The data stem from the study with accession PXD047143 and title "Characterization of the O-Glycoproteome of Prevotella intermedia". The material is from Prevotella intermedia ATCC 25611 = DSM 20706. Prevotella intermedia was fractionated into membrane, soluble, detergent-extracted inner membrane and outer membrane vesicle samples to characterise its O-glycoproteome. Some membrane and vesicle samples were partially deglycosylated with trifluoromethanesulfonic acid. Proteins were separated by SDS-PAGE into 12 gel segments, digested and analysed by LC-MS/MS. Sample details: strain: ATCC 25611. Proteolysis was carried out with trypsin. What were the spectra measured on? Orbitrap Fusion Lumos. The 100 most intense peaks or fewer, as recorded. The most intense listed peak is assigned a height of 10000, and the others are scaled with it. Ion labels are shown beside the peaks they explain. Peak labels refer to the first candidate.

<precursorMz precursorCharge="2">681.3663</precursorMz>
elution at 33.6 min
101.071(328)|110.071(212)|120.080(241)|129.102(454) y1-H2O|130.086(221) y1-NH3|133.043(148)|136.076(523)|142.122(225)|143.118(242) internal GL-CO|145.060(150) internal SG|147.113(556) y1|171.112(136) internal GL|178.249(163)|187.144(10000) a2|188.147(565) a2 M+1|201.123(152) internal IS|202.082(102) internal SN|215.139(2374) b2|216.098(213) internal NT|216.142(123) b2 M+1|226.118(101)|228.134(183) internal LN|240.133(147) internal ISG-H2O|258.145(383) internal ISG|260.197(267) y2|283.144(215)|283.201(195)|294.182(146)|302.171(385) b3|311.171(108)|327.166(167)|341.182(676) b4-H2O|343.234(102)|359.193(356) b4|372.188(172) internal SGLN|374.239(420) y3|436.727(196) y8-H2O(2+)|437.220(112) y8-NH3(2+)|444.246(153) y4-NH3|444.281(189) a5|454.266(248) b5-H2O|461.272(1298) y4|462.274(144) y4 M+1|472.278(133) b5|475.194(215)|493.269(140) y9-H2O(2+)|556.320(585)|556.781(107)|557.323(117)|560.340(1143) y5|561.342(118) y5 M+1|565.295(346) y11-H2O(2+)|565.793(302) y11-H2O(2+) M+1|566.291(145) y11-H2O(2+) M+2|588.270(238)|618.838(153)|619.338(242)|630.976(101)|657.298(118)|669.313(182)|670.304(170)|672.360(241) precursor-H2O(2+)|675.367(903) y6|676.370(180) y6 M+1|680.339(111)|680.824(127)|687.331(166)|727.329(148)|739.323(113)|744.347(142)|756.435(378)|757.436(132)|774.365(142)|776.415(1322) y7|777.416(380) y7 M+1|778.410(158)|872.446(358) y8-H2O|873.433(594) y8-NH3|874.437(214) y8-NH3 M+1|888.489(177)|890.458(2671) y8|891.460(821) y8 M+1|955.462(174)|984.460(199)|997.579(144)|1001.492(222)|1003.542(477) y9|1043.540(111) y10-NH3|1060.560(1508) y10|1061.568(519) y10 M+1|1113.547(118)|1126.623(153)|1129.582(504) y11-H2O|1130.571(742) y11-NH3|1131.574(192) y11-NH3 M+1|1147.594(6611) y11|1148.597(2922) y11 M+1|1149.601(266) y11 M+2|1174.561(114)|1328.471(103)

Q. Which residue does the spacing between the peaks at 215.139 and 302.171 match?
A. A residue mass of 87.032, that of serine (S), matches the observed gap of 87.032.

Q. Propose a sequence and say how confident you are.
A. TISGLNTDVSNLK [secure]

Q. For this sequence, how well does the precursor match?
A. Computed m/z 681.3672, giving -1.3 ppm error.

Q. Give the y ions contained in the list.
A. y1, y2, y3, y4, y5, y6, y7, y8, y9, y10 and y11.

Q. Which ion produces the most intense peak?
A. The annotation at m/z 187.144 is a2, which stands for the first 2 residues (TI), charge 1+, minus CO.